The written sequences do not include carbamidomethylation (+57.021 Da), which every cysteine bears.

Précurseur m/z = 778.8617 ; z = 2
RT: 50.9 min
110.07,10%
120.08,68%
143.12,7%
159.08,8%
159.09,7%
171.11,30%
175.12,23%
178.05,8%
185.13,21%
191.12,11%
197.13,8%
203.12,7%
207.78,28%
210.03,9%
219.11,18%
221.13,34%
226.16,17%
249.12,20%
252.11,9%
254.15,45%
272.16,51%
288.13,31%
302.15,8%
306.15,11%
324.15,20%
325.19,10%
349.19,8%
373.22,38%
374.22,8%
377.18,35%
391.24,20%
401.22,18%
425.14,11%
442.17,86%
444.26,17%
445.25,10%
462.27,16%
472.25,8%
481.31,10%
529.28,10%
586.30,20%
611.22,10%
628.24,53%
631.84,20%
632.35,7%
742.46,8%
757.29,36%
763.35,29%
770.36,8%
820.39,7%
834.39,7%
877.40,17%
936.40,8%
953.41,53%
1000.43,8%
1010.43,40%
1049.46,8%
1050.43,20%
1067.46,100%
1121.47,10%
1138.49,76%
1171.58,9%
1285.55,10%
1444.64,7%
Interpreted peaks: 442.17 is y4; 628.24 is y5 +W; 757.29 is y6 +E; 953.41 is y8 +PV; 1010.43 is y9 +G; 1067.46 is y10 +G; 1138.49 is y11 +A; 1285.55 is y12 +F; 171.11 is b2 +LG; 272.16 is b3 +T; 425.14 is y4-NH3; 611.22 is y5-NH3; 936.40 is y8-NH3; 1049.46 is y10-H2O; 1050.43 is y10-NH3; 1121.47 is y11-NH3; 254.15 is b3-H2O; 401.22 is b4-H2O; 472.25 is b5-H2O; 529.28 is b6-H2O; 586.30 is b7-H2O; 143.12 is a2; 770.36 is p-NH3++; 159.08 is internal GT; 191.12 is internal FA-CO; 197.13 is internal PV; 219.11 is internal FA; 221.13 is internal TF-CO; 249.12 is internal TF; 252.11 is internal HN; 288.13 is internal GTF-H2O; 306.15 is internal GTF; 324.15 is internal WH; 377.18 is internal GTFA; 763.35 is internal PVEWHN; 110.07 is immonium H; 120.08 is immonium F; 159.09 is immonium W
Best match: LGTFAGGPVEWHNGD
Certainty: confident, 99%
Cleavages seen: 9 of 14
Protein: Pyruvate kinase (RAM_12555, A0A9R0NUS5)
Protein positions: 75-89
Organism: Amycolatopsis mediterranei
Observed mass: 1555.709 Da
Residues whose order the peaks leave open: L1-G2, P8-V9, H12-D15

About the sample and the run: The material is from Amycolatopsis mediterranei S699. The sample: material: cells. enzyme=trypsin. The instrument in this experiment was Q Exactive.